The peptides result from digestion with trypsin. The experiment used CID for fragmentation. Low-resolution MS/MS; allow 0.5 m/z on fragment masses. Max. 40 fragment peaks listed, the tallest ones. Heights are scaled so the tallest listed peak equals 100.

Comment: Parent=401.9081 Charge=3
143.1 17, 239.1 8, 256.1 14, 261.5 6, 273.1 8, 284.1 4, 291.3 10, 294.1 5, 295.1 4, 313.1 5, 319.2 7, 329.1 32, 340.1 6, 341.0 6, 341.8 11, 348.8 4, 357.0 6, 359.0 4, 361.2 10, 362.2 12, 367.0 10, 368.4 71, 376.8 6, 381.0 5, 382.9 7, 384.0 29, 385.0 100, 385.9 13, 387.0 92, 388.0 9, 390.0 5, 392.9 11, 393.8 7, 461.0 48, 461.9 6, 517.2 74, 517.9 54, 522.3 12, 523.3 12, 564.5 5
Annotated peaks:
y(2): 294.1
y(4): 522.3
y(6)²⁺: 382.9
y(7)²⁺: 461.0
y(8)²⁺: 517.2
b(2): 284.1
b(5)²⁺: 341.8
a(1): 143.1
a(2): 256.1
Putative peptide: (+57.02)-LLRLEDLFK, leaning
Observed mass: 1202.702 Da